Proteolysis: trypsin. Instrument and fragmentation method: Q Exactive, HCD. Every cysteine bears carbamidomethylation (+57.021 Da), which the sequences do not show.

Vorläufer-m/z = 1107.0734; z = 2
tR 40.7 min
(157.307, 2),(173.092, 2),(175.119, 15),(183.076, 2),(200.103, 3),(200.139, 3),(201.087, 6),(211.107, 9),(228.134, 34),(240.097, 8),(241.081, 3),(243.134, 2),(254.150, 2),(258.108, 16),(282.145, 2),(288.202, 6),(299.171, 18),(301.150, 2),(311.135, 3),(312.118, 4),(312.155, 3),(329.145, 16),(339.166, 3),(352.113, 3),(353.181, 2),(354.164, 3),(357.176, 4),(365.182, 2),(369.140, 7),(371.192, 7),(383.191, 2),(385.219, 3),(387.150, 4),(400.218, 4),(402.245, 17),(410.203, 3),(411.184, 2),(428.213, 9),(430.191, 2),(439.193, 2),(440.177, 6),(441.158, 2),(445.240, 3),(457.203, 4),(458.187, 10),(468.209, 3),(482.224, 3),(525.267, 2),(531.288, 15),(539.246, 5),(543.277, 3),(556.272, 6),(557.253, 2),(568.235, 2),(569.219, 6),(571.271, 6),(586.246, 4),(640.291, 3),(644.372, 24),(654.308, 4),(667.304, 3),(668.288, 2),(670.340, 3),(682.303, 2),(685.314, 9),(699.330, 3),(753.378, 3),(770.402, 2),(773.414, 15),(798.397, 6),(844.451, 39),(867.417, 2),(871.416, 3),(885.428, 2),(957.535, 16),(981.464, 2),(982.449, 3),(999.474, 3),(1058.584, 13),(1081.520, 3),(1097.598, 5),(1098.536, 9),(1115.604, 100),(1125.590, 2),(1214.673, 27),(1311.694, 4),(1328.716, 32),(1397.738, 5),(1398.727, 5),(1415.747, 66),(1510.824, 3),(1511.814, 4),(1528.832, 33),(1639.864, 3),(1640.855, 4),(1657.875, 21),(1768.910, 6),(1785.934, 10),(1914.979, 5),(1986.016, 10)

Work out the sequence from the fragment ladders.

Precursor: m/z 1107.0734; charge: 2+; neutral mass: 2212.132 Da.

y fragments, read from the C-terminus, starting with one water and one proton (19.018):
y1 175.119: +156.101 = R
y2 288.202: +113.083 = L/I
y3 402.245: +114.043 = N
y4 531.288: +129.043 = E
y5 644.372: +113.084 = L/I
y6 773.414: +129.042 = E
y7 844.451: +71.037 = A
y8 957.535: +113.084 = L/I
y9 1058.584: +101.049 = T
y10 1115.604: +57.020 = G
y11 1214.673: +99.069 = V
y12 1328.716: +114.043 = N
y13 1415.747: +87.031 = S
y14 1528.832: +113.085 = L/I
y15 1657.875: +129.043 = E
y16 1785.934: +128.059 = Q
y17 1914.979: +129.045 = E
y18 1986.016: +71.037 = A
Step from the last y ion to MH+: 227.12 = a gap that fits A + R, or L/I + N, or Q + V (order open)

With a proton (1.007) as the starting point, the b ladder from the N-terminus reads:
b2 228.134: +227.127 = a gap that fits A + R, or L/I + N, or Q + V (order open)
b3 299.171: +71.037 = A
b4 428.213: +129.042 = E
b5 556.272: +128.059 = Q
b6 685.314: +129.042 = E
b7 798.397: +113.083 = L/I
b8 885.428: +87.031 = S
b9 999.474: +114.046 = N
b10 1098.536: +99.062 = V

What the steps support is <227.127>AEQELSNVGTLAELENLR; they leave the rest open. I and L are not distinguished.

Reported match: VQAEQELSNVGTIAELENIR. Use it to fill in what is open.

- VQ: calculated 227.127, observed 227.127
Its calculated mass is 2212.134 Da, and the precursor gives 2212.132.

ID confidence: 0.99
Assignments:
ion	m/z
y1	175.12
y2	288.20
y3	402.25
y4	531.29
y5	644.37
y6	773.41
y7	844.45
y8	957.54
y9	1058.58
y10	1115.60
y11	1214.67
y12	1328.72
y13	1415.75
y14	1528.83
y15	1657.88
y16	1785.93
y17	1914.98
y18	1986.02
b2	228.13
b3	299.17
b4	428.21
b5	556.27
b6	685.31
b7	798.40
b8	885.43
b9	999.47
b10	1098.54
y3-NH3	385.22
y10-H2O	1097.60
y12-NH3	1311.69
y13-H2O	1397.74
y13-NH3	1398.73
y14-H2O	1510.82
y14-NH3	1511.81
y15-H2O	1639.86
y15-NH3	1640.86
y16-NH3	1768.91
b2-NH3	211.11
b3-NH3	282.15
b4-H2O	410.20
b4-NH3	411.18
b5-NH3	539.25
b6-H2O	667.30
b6-NH3	668.29
b8-H2O	867.42
b9-H2O	981.46
b9-NH3	982.45
b10-NH3	1081.52
a2	200.14
a4	400.22
a7	770.40
internal AE-CO	173.09
internal AE-H2O	183.08
internal QA	200.10
internal AE	201.09
internal EQ-H2O	240.10
internal EL	243.13
internal EQ	258.11
internal SNV	301.15
internal QAE-H2O	311.14
internal QAE	329.15
internal LEN-H2O	339.17
internal QEL-H2O	353.18
internal LEN	357.18
internal EQE-H2O	369.14
internal QEL	371.19
internal EQE	387.15
internal QAEQ	457.20
internal AEQE	458.19